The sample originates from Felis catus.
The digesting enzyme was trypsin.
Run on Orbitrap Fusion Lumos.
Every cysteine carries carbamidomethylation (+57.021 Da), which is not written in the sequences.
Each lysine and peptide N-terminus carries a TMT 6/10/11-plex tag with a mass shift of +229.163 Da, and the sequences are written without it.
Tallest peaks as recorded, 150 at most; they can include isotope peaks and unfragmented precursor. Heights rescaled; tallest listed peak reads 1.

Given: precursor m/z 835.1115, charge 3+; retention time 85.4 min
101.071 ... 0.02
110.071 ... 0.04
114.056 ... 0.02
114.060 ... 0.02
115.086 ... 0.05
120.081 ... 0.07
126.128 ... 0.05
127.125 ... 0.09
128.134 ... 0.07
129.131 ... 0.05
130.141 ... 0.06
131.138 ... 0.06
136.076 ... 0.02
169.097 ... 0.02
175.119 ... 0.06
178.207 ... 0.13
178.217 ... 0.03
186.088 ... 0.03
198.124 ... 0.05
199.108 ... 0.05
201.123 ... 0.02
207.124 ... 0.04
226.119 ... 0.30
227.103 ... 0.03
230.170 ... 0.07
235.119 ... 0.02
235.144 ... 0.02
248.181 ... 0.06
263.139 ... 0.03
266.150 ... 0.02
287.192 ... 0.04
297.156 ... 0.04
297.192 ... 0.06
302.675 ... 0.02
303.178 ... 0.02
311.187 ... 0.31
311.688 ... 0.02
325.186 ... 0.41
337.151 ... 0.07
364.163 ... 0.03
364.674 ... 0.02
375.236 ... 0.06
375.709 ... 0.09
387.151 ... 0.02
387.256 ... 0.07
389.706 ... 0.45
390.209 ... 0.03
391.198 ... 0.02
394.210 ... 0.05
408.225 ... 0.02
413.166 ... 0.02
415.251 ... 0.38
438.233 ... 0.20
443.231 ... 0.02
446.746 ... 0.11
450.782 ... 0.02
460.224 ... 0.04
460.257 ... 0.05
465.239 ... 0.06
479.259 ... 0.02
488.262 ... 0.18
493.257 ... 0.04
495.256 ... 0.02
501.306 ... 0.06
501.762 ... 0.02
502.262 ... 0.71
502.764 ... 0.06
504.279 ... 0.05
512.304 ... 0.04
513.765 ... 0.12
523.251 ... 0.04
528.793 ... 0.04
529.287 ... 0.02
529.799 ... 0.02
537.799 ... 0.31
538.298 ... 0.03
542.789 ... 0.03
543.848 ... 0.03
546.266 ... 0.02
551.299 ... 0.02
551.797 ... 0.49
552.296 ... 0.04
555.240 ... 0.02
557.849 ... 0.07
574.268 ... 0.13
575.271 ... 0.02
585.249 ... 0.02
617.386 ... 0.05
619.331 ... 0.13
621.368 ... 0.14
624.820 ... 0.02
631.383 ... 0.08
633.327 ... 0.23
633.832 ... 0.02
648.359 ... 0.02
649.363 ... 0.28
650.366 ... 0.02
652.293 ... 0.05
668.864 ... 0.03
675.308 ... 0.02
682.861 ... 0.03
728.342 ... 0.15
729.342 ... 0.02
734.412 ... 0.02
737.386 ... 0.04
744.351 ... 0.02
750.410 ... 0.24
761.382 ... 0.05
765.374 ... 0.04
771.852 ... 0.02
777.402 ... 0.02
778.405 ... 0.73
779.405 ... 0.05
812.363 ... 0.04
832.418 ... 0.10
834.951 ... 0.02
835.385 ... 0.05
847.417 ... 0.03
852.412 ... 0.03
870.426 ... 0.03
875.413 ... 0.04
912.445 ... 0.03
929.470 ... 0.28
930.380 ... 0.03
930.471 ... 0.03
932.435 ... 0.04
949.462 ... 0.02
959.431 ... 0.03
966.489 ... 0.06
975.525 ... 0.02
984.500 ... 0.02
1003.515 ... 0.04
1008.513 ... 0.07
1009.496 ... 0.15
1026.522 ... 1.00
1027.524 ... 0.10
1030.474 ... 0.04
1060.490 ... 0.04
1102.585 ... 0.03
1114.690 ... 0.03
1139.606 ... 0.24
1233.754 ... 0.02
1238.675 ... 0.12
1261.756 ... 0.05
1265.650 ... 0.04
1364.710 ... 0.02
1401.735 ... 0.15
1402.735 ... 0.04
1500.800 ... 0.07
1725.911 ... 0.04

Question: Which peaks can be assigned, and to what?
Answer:
y(1)	175.119
y(3)	375.236
y(4)	504.279
y(5)	633.327
y(6)	761.382
y(7)	832.418
y(8)	929.470
y(8)²⁺	465.239
y(9)	1026.522
y(9)²⁺	513.765
y(10)	1139.606
y(11)	1238.675
y(12)	1401.735
y(13)	1500.800
y(15)	1725.911
b(1)	287.192
b(2)	415.251
b(3)	512.304
b(4)	649.363
b(4)²⁺	325.186
b(5)	778.405
b(5)²⁺	389.706
b(6)²⁺	438.233
b(7)	1003.515
b(7)²⁺	502.262
b(8)	1102.585
b(8)²⁺	551.797
b(9)	1265.650
b(10)	1364.710
b(10)²⁺	682.861
y(6)-NH3	744.351
y(8)-NH3	912.445
y(9)-H2O	1008.513
y(9)-NH3	1009.496
b(7)-H2O²⁺	493.257
b(8)-H2O²⁺	542.789
b(9)-NH3²⁺	624.820
a(2)	387.256
a(4)	621.368
a(5)	750.410
a(7)	975.525
int. PA	169.097
int. QP-CO	198.124
int. EP-CO	199.108
int. LS	201.123
int. PH-CO	207.124
int. QP	226.119
int. EP	227.103
int. PH	235.119
int. VY-CO	235.144
int. VY	263.139
int. PPA	266.150
int. PAQ	297.156
int. PHE	364.163
int. QEE	387.151
int. QVY	391.198
int. PPAQ	394.210
int. PPAQE	523.251
int. PAQEE	555.240
int. PPAQEE	652.293
immonium Q	101.071
immonium H	110.071
immonium Y	136.076
intact tag	230.170
tag reporter	126.128
tag reporter	127.125
tag reporter	128.134
tag reporter	129.131
tag reporter	130.141
tag reporter	131.138
b(5)²⁺ 13C	390.209
b(7)²⁺ 13C	502.764
b(8)²⁺ 13C	552.296
b(4) 13C	650.366
b(5) 13C	779.405
y(8) 13C	930.471
y(9) 13C	1027.524
y(12) 13C	1402.735

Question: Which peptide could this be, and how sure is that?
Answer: GQPHEPQVYVLPPAQEELSR (prob. 99%)